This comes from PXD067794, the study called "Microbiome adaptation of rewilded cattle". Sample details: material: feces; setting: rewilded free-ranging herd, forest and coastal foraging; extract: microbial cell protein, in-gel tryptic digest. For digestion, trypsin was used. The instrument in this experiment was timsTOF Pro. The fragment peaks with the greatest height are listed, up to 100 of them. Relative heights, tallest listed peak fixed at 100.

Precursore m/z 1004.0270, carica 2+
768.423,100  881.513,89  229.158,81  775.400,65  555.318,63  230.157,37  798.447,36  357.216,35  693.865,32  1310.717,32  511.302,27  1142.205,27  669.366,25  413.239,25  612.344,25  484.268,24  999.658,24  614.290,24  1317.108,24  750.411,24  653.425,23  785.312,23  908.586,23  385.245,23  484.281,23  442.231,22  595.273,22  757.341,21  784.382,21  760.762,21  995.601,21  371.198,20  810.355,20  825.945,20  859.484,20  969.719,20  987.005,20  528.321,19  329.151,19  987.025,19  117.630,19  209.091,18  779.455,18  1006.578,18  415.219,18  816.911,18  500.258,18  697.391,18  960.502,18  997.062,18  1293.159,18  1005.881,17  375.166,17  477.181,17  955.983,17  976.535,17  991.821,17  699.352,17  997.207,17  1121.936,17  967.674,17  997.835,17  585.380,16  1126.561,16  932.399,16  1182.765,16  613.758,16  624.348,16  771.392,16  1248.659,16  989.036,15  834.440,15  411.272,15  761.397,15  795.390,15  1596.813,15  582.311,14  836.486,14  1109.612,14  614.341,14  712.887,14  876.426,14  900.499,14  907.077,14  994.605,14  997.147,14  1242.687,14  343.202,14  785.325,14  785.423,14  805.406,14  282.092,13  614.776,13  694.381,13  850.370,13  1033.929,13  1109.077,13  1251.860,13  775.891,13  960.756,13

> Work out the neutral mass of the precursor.
From (m/z − 1.00728) × 2 we get 2006.039 Da.

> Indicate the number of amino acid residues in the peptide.
The peptide is 19 residues long.

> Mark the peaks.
{"229.158": "y2", "357.216": "y3", "784.382": "y6", "1126.561": "y9", "413.239": "b4", "484.281": "b5", "555.318": "b6", "612.344": "b7", "669.366": "b8", "768.423": "b9", "881.513": "b10", "994.605": "b11", "1109.612": "b12", "750.411": "b9-H2O", "385.245": "a4", "371.198": "int(DALA)"}

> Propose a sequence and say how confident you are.
LDALAAGGVLLDNYYTQPL
Probability: 0.99
Competing matches: -

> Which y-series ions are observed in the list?
y2, y3, y6 and y9.

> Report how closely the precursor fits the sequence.
The error is +1.7 ppm relative to the theoretical m/z of 1004.0253.

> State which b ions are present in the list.
b4, b5, b6, b7, b8, b9, b10, b11 and b12.

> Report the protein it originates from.
ARSB protein (ARSB, A6QLZ3), residues 72 to 90.